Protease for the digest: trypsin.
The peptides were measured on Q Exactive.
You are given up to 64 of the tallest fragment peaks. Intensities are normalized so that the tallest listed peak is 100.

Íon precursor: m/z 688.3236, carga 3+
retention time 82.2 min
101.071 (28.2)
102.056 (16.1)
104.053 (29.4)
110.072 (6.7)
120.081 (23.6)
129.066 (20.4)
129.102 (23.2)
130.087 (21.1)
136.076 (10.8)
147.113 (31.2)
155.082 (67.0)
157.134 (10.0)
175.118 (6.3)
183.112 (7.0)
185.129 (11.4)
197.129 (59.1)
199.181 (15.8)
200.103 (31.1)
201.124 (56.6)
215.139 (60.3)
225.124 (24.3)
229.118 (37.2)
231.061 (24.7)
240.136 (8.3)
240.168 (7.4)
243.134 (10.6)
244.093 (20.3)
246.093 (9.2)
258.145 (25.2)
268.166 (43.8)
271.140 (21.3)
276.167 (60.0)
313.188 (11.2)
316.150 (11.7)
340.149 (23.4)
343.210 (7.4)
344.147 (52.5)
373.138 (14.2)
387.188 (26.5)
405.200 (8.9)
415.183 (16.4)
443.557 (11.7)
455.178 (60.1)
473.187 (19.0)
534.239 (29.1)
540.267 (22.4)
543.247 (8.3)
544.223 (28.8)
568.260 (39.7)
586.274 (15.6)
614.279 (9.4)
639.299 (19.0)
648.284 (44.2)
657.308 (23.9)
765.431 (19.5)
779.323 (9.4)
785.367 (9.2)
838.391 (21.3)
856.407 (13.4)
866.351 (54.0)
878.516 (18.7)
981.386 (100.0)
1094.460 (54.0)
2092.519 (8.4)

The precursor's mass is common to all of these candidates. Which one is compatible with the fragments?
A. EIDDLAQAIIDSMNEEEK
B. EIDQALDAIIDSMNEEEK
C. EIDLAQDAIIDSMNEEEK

Answer: A
Count of matched b and y ions: 14 for A, 11 for B and 11 for C.

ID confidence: very strong, 99%
Peak assignments: 101.071 [imm. Q], 102.056 [a1], 104.053 [imm. M], 129.102 [y1-H2O], 130.087 [y1-NH3], 147.113 [y1], 157.134 [internal LA-CO], 185.129 [internal LA], 200.103 [internal AQ], 201.124 [internal ID-CO], 215.139 [a2], 225.124 [b2-H2O], 229.118 [internal ID], 231.061 [internal DD], 243.134 [b2], 244.093 [internal NE], 258.145 [y2-H2O], 271.140 [internal AQA], 313.188 [internal LAQ], 316.150 [internal IDS], 340.149 [b3-H2O], 344.147 [internal IDD], 373.138 [internal NEE], 387.188 [y3-H2O], 405.200 [y3], 415.183 [internal DDLA], 455.178 [b4-H2O], 473.187 [b4], 534.239 [y4], 568.260 [b5-H2O], 586.274 [b5], 639.299 [b6-H2O], 648.284 [y5], 657.308 [b6], 779.323 [y6], 785.367 [b7], 838.391 [b8-H2O], 856.407 [b8], 866.351 [y7], 981.386 [y8], 1094.460 [y9]